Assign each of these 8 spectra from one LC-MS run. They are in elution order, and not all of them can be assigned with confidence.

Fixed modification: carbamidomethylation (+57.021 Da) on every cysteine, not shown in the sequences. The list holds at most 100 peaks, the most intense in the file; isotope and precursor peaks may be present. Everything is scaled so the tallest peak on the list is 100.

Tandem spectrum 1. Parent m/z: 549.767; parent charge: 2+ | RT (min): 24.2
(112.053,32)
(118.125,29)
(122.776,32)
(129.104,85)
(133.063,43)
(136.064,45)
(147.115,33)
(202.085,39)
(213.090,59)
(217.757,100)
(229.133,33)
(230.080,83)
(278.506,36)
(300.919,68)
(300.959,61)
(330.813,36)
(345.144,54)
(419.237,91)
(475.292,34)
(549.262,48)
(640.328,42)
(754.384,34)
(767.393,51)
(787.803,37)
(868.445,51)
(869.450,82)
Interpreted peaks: no ion series assigned
Assignment: no confident match

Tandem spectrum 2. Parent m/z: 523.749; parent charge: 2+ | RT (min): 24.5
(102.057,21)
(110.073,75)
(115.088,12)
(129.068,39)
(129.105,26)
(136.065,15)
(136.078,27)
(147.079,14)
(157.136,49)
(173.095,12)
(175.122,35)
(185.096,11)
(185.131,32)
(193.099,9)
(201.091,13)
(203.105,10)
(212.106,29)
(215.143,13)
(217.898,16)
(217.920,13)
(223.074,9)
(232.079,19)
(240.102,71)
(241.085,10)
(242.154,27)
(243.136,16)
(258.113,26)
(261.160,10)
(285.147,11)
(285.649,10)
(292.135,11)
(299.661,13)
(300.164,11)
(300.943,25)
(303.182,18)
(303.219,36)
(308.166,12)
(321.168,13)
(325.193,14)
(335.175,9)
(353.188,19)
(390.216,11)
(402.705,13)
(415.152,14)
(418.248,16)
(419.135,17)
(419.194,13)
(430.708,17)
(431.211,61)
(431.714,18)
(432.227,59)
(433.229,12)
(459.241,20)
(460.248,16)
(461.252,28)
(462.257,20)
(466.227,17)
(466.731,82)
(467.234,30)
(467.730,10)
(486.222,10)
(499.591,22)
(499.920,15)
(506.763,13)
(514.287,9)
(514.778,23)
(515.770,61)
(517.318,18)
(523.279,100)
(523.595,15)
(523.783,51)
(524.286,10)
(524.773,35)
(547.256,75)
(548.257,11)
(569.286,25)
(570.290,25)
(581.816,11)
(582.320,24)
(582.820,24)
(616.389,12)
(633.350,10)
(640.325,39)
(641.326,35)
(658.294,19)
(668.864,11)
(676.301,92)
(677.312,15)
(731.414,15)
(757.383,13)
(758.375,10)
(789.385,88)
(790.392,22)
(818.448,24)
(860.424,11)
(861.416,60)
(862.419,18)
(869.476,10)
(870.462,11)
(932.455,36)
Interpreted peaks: y5 = 676.301, y6 = 789.385, y4 = 547.256, b2-H2O = 240.102, y3 = 432.227, y1 = 175.122, b2 = 258.113, y6 M+1 = 790.392, a1 = 102.057, b3-H2O = 353.188, y5-H2O = 658.294, y3 M+1 = 433.229, y4 M+1 = 548.257, b2-NH3 = 241.085
Assignment: EQLEDQER (confidence 90%)

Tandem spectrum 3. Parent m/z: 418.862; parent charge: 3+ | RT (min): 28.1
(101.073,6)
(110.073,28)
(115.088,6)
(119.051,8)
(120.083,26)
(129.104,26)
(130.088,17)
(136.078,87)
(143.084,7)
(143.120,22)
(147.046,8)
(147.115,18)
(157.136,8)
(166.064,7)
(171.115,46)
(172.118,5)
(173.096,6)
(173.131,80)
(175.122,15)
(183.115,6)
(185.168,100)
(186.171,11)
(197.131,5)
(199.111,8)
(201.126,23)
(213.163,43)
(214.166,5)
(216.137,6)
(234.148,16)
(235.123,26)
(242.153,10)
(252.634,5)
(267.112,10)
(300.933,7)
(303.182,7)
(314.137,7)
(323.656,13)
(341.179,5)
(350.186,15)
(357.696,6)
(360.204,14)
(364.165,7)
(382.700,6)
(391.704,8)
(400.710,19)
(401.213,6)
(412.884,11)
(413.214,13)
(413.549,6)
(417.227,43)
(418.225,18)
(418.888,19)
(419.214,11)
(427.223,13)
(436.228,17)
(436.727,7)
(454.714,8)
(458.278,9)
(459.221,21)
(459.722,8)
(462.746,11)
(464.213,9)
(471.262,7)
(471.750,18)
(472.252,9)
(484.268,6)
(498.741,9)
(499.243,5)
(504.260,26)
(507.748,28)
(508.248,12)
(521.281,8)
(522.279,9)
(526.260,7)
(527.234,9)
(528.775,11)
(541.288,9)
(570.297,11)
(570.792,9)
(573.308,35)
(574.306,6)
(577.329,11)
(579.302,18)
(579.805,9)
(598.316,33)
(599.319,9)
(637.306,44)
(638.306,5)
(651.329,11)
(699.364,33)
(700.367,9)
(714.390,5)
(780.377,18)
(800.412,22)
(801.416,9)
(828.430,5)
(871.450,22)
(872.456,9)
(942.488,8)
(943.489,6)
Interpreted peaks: no ion series assigned
Assignment: unknown

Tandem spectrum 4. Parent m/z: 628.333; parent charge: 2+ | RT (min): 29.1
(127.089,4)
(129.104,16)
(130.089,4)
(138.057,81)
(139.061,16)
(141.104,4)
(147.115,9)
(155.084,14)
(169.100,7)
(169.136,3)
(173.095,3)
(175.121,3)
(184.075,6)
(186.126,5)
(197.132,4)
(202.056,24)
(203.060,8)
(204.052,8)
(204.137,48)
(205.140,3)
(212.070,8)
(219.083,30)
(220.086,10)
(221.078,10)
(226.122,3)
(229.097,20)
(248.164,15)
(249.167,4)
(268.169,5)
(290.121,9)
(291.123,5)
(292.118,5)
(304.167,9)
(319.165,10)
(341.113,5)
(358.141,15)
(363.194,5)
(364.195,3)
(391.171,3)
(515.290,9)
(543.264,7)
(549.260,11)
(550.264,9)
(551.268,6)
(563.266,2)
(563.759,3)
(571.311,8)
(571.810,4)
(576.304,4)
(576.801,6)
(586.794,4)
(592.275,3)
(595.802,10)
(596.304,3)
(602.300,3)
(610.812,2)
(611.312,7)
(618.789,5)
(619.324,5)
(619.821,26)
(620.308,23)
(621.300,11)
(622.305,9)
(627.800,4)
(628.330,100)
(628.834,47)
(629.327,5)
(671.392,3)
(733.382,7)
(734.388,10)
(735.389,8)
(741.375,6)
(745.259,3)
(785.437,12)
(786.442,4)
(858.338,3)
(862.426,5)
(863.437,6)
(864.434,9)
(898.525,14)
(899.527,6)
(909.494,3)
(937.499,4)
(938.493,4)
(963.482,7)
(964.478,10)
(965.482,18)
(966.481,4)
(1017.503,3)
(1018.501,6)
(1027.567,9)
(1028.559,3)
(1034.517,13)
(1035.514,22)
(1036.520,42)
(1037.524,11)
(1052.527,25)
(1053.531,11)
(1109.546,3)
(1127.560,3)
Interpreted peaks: parent^2 = 628.330, y2 = 204.137, parent^2 M+1 = 628.834, parent-NH3^2 = 619.821, b9 = 1052.527, y1-H2O = 129.104, b9-H2O = 1034.517, b9 M+1 = 1053.531, y3 = 319.165, y1 = 147.115, y9-NH3 = 963.482, y2-H2O = 186.126, parent-H2O^2 = 619.324, b8 = 937.499, y1-NH3 = 130.089, a8 = 909.494, y10 = 1127.560, b10 = 1109.546, y2 M+1 = 205.140
Assignment: KM(+15.99)LAEKGYDGK (confidence 25%); something else (confidence 75%)

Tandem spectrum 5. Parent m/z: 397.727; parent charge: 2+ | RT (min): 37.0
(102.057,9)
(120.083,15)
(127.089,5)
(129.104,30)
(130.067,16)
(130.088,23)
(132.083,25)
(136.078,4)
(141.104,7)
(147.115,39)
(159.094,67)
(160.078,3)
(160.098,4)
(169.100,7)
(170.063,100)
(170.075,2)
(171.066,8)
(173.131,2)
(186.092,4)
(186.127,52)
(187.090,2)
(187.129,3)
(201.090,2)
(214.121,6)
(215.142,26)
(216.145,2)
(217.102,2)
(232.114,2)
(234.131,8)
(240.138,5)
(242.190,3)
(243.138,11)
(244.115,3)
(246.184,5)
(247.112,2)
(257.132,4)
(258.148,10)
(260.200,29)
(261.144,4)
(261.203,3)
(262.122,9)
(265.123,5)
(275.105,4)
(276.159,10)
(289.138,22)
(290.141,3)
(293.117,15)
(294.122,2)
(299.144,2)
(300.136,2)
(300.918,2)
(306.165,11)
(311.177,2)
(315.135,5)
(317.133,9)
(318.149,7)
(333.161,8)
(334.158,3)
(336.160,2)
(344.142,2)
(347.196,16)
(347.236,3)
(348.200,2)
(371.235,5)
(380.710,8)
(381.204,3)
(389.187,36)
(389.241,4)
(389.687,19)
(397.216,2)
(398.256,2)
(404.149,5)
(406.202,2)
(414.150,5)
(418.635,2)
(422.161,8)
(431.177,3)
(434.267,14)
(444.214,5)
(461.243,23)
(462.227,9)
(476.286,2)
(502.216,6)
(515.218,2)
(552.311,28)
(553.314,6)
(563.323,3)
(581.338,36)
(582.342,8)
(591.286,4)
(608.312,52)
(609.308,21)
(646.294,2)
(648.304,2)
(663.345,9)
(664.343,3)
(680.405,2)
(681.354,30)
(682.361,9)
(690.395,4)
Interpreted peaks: a2 = 186.127, y1 = 147.115, y5 = 581.338, y1-H2O = 129.104, y1-NH3 = 130.088, imm. F = 120.083, y4 = 434.267, y5 M+1 = 582.342, b2 = 214.121, y2 = 246.184, a2 M+1 = 187.129, y5-H2O = 563.323, y3 = 347.236, y6 = 680.405
Assignment: NVFSTVK (confidence 90%)

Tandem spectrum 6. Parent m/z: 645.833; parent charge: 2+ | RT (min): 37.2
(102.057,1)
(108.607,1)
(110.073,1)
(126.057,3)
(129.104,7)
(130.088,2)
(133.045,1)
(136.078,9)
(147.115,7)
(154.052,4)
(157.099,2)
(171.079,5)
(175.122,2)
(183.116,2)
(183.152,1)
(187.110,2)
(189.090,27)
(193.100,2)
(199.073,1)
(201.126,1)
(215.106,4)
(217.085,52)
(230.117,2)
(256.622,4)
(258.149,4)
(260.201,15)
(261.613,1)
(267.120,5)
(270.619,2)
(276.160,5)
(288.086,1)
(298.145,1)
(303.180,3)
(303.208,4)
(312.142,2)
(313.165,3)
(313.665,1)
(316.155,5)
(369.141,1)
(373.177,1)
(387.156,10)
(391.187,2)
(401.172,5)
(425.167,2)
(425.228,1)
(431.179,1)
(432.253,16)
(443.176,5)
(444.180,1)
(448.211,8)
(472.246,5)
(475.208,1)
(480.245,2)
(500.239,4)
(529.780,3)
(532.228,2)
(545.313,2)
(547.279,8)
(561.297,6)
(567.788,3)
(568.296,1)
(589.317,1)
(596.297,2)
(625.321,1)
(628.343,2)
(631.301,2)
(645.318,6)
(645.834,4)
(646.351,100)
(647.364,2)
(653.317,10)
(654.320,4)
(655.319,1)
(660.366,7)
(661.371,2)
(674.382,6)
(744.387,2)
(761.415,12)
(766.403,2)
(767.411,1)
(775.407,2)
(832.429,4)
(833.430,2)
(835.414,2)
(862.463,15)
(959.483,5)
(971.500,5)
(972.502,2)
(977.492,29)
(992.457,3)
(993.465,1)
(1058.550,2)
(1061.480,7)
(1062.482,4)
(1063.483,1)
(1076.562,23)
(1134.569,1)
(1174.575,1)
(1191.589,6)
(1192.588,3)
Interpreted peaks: no ion series assigned
Assignment: none found

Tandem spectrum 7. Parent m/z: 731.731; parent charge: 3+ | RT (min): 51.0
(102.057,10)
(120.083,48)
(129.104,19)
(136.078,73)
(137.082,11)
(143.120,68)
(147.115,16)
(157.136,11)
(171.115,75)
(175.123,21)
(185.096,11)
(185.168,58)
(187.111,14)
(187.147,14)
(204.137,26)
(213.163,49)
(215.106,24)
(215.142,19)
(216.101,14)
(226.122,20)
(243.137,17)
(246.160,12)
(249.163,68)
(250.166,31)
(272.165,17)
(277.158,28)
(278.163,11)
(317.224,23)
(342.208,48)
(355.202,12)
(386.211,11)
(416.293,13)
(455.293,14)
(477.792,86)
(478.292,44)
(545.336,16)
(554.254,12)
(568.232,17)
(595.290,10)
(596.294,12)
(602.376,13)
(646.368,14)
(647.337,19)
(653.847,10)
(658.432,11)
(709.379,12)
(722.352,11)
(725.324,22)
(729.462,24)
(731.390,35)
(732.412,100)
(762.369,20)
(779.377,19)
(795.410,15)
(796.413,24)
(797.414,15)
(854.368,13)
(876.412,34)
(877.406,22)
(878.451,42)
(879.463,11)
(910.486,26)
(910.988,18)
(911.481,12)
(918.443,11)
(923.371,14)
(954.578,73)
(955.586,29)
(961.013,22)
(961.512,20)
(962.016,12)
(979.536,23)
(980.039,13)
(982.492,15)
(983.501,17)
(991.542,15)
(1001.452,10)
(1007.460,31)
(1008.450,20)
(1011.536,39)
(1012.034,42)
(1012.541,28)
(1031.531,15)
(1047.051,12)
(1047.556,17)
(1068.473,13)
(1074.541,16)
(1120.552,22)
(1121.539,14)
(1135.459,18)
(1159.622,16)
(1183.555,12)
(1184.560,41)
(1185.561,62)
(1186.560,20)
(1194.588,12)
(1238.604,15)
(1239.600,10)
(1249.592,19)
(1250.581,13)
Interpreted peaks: no ion series assigned
Assignment: unknown

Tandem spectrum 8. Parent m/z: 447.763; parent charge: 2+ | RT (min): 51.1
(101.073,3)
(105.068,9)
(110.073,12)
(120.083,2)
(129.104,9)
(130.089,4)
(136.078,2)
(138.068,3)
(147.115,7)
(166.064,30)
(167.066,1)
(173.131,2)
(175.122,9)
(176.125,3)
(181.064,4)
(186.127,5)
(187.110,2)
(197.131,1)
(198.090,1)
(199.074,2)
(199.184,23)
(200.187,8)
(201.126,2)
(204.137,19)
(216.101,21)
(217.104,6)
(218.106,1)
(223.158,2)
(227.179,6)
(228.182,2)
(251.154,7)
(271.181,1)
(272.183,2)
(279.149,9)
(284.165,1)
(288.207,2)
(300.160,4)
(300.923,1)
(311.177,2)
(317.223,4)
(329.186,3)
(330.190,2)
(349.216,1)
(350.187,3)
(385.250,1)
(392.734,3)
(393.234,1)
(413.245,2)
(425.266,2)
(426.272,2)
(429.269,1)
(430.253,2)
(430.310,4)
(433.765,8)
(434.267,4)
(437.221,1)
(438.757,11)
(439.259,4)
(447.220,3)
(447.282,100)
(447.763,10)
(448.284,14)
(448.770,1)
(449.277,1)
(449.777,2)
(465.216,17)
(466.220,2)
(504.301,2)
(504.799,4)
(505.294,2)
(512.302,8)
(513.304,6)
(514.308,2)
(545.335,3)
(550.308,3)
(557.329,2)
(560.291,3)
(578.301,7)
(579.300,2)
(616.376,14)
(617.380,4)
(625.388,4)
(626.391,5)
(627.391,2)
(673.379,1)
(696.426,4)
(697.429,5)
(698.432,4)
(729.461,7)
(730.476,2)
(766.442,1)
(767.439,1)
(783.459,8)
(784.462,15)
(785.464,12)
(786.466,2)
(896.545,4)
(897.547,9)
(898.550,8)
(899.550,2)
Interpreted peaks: no ion series assigned
Assignment: not identified

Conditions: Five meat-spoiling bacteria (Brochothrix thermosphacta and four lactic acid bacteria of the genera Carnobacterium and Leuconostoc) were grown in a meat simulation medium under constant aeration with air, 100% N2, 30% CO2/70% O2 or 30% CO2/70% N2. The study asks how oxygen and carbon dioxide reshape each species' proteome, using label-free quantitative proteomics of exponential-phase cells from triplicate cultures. Experimental condition: material: bacterial cells; medium: meat simulation medium; time: exponential growth phase. Enzyme: trypsin. Spectra from Q Exactive HF-X, fragmentation method HCD.